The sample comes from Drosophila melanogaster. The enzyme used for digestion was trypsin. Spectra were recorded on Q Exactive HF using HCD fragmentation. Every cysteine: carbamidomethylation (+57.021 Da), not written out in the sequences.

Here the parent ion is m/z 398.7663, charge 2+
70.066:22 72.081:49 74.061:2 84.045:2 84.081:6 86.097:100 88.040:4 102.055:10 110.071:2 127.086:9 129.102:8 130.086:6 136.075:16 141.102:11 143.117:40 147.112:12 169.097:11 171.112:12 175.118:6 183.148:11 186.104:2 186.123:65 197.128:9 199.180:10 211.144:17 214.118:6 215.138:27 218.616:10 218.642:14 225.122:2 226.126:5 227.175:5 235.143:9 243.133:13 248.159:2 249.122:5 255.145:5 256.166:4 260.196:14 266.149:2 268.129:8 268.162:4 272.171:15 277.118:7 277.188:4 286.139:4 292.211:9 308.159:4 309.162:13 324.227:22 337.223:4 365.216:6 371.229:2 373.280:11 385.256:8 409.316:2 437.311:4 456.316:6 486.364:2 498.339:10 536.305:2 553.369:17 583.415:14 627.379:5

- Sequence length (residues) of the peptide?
  It contains 7 residues.

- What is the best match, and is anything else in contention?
  - NVPILLK, 0.90

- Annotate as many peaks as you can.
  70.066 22 immonium P
72.081 49 immonium V
74.061 2 unknown
84.045 2 unknown
84.081 6 immonium K-NH3
86.097 100 immonium L/I
88.040 4 unknown
102.055 10 unknown
110.071 2 unknown
127.086 9 unknown
129.102 8 y1-H2O
130.086 6 y1-NH3
136.075 16 unknown
141.102 11 unknown
143.117 40 unknown
147.112 12 y1
169.097 11 unknown
171.112 12 unknown
175.118 6 unknown
183.148 11 internal-PI-CO
186.104 2 unknown
186.123 65 a2
197.128 9 internal-VP
199.180 10 internal-IL-CO
211.144 17 internal-PI
214.118 6 b2
215.138 27 unknown
218.616 10 unknown
218.642 14 unknown
225.122 2 unknown
226.126 5 unknown
227.175 5 internal-IL
235.143 9 unknown
243.133 13 unknown
248.159 2 unknown
249.122 5 unknown
255.145 5 unknown
256.166 4 unknown
260.196 14 y2
266.149 2 unknown
268.129 8 unknown
268.162 4 unknown
272.171 15 unknown
277.118 7 unknown
277.188 4 unknown
286.139 4 unknown
292.211 9 y5^2+
308.159 4 unknown
309.162 13 unknown
324.227 22 internal-PIL
337.223 4 unknown
365.216 6 unknown
371.229 2 unknown
373.280 11 y3
385.256 8 unknown
409.316 2 unknown
437.311 4 internal-PILL
456.316 6 unknown
486.364 2 y4
498.339 10 unknown
536.305 2 unknown
553.369 17 unknown
583.415 14 y5
627.379 5 unknown